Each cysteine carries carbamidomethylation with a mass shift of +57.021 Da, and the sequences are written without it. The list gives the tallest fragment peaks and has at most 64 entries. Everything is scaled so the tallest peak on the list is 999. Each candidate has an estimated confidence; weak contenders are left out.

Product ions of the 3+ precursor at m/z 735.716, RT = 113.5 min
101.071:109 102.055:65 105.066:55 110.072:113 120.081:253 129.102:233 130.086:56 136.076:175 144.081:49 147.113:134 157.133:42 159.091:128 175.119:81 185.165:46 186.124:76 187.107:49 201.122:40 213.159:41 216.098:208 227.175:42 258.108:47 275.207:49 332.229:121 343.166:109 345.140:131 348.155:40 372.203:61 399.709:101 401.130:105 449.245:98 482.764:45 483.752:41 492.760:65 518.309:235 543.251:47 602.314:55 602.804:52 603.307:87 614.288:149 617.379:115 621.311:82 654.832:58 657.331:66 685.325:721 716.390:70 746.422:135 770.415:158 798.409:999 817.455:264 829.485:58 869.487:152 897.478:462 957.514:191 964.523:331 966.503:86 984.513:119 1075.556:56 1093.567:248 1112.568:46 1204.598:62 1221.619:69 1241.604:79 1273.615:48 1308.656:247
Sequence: RQEEAALVSQEFAEVWGKK
How sure: 99%
Modifications: none
Formula: C98H153N27O31
Share of listed intensity explained: 86%
Bond coverage: 15 of 18
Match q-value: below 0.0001
Species: Mus musculus
Residues whose order the peaks leave open: R1-E4
Matched peaks: b7 at 798.409, b6 at 685.325, b8 at 897.478, y8 at 964.523, y7 at 817.455, imm F at 120.081, y9 at 1093.567, y11 at 1308.656, y4 at 518.309, y1-H2O at 129.102, internal-SQ at 216.098, a7 at 770.415, a8 at 869.487, b5 at 614.288, y6 at 746.422, y1 at 147.113, internal-SQE at 345.140, imm W at 159.091, y3 at 332.229, b9 at 984.513, y5 at 617.379, b6++ at 343.166, imm Q at 101.071, b7++ at 399.709, b8++ at 449.245, b9-H2O at 966.503, b11++ at 621.311, b11 at 1241.604, internal-GK at 186.124, y10 at 1221.619, a6 at 657.331, imm E at 102.055, b9++ at 492.760, y10-NH3 at 1204.598, internal-WGK at 372.203, y11++ at 654.832, y9-H2O at 1075.556, y1-NH3 at 130.086, y10-H2O++ at 602.314, y10-NH3++ at 602.804, internal-VS at 187.107, y2 at 275.207, b4 at 543.251, internal-QE at 258.108, internal-LV-CO at 185.165, b10 at 1112.568, y8++ at 482.764, b9-H2O++ at 483.752, internal-LV at 213.159, internal-EFA at 348.155

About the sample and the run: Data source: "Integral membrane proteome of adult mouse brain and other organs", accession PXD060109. The sample was taken from Mus musculus. Experimental condition: genotype: wild type; material: kidney; extract: integral membrane fraction (carbonate-extracted); time: adult. Proteolytic enzyme: trypsin.